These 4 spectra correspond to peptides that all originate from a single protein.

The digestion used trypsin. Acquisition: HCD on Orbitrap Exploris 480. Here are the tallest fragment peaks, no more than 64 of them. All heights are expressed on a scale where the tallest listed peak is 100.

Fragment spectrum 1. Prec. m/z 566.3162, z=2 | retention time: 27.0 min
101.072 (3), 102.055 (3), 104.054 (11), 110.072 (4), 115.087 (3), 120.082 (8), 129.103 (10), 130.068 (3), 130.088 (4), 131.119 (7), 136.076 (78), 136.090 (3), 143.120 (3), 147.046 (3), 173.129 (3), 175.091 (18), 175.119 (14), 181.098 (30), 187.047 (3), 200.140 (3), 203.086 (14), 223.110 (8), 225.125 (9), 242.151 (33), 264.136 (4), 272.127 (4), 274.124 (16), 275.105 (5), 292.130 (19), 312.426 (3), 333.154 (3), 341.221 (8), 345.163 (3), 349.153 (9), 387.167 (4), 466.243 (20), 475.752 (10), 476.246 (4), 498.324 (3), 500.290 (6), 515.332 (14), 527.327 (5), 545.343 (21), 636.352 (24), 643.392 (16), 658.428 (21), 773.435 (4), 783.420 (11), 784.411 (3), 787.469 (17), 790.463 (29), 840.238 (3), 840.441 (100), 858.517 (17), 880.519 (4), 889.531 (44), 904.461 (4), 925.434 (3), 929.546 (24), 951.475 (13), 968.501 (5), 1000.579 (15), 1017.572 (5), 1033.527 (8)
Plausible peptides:
1. MAAAELGISIR	99%
Peak assignments: 175.12 (y1); 545.34 (y5); 658.43 (y6); 787.47 (y7); 858.52 (y8); 929.55 (y9); 1000.58 (y10); 203.09 (b2); 274.12 (b3); 345.16 (b4); 527.33 (y5-H2O); 175.09 (a2); 272.13 (internal-AAE); 102.06 (Imm-E); 104.05 (Imm-M)
Probable second peptide in the scan: YQGFAVGSFR (2+, m/z 566.29): 292.13 (b2); 349.15 (b3); 466.24 (y4); 636.35 (y6); 783.42 (y7); 840.44 (y8); 968.50 (y9)

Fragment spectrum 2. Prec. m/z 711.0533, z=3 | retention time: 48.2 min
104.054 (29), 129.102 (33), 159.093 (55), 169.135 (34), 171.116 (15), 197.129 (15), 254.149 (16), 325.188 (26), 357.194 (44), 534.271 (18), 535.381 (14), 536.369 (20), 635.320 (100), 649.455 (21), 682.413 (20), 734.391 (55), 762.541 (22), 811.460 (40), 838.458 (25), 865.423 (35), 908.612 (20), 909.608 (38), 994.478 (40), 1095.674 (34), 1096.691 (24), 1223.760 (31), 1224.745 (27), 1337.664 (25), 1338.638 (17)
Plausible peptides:
1. LGWVPKITLEEMVTEMVR	99%
Peak assignments: 534.27 (y4); 635.32 (y5); 734.39 (y6); 865.42 (y7); 994.48 (y8); 1337.66 (y11); 838.46 (y14++); 171.12 (b2); 357.19 (b3); 169.14 (internal-VP-CO); 197.13 (internal-VP); 682.41 (internal-PKITLE); 104.05 (Imm-M); 159.09 (Imm-W)

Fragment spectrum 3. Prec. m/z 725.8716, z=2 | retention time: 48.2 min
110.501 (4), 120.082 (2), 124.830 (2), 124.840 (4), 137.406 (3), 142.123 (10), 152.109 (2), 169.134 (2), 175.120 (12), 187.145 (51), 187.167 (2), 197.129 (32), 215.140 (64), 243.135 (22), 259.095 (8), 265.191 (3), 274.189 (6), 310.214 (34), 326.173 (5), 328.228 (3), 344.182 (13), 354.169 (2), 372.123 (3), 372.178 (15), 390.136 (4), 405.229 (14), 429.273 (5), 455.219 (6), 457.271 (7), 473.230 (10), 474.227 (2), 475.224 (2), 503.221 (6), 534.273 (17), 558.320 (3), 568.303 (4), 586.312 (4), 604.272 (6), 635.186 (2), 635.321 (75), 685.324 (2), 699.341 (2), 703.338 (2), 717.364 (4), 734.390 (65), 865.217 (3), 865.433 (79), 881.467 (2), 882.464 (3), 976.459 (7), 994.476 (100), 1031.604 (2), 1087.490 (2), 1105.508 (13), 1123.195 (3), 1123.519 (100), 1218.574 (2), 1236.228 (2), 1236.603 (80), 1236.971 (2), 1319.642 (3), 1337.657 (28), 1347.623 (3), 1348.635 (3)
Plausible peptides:
1. ITLEEMVTEMVR	99%
Peak assignments: 175.12 (y1); 274.19 (y2); 405.23 (y3); 534.27 (y4); 635.32 (y5); 734.39 (y6); 865.43 (y7); 994.48 (y8); 1123.52 (y9); 1236.60 (y10); 1337.66 (y11); 215.14 (b2); 328.23 (b3); 457.27 (b4); 586.31 (b5); 976.46 (y8-H2O); 1105.51 (y9-H2O); 1319.64 (y11-H2O); 197.13 (b2-H2O); 310.21 (b3-H2O); 568.30 (b5-H2O); 699.34 (b6-H2O); 187.15 (a2); 429.27 (a4); 558.32 (a5); 717.36 (prec-NH3++); 243.14 (internal-LE); 259.10 (internal-EE); 326.17 (internal-TLE-H2O); 344.18 (internal-TLE); 354.17 (internal-LEE-H2O); 372.12 (internal-EEM-H2O); 372.18 (internal-LEE); 390.14 (internal-EEM); 473.23 (internal-TLEE); 503.22 (internal-LEEM)

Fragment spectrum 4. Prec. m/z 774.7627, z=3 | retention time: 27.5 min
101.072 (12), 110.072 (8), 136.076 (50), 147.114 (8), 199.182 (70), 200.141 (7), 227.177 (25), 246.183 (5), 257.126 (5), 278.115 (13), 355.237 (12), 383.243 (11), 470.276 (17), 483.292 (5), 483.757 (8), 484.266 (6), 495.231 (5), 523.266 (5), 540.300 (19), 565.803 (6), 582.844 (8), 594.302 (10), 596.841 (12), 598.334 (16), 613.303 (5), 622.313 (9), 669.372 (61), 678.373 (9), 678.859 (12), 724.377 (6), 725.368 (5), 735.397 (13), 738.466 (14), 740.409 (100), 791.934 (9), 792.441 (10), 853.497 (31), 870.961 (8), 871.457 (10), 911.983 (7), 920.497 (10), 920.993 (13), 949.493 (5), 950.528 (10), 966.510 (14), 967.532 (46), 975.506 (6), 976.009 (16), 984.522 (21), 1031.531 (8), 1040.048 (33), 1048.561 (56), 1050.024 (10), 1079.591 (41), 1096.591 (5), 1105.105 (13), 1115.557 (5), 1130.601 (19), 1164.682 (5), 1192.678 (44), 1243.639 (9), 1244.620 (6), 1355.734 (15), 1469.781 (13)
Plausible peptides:
1. IIQQVRPDEIYNLAAQSHVK	99%
Peak assignments: 147.11 (y1); 246.18 (y2); 383.24 (y3); 470.28 (y4); 598.33 (y5); 669.37 (y6); 740.41 (y7); 853.50 (y8); 967.53 (y9); 484.27 (y9++); 1130.60 (y10); 565.80 (y10++); 870.96 (y15++); 920.50 (y16++); 984.52 (y17++); 1048.56 (y18++); 1105.11 (y19++); 227.18 (b2); 355.24 (b3); 483.29 (b4); 738.47 (b6); 1079.59 (b9); 540.30 (b9++); 1192.68 (b10); 596.84 (b10++); 1355.73 (b11); 678.37 (b11++); 1469.78 (b12); 735.40 (b12++); 791.93 (b13++); 911.98 (y16-NH3++); 976.01 (y17-NH3++); 1040.05 (y18-NH3++); 1096.59 (y19-NH3++); 199.18 (a2); 1164.68 (a10); 257.13 (internal-QQ); 278.12 (internal-YN); 101.07 (Imm-Q); 110.07 (Imm-H); 136.08 (Imm-Y); 792.44 (b13++ iso1); 871.46 (y15++ iso1); 920.99 (y16++ iso1)

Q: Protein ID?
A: GDP-mannose 4,6-dehydratase (gmd, A0A4P6HLG2, Solidesulfovibrio carbinolicus).

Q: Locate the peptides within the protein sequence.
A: IIQQVRPDEIYNLAAQSHVK (75-94), MAAAELGISIR (266-276), LGWVPKITLEEMVTEMVR (322-339), ITLEEMVTEMVR (328-339).

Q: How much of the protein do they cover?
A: Coverage: 49 of 363 residues, 13%.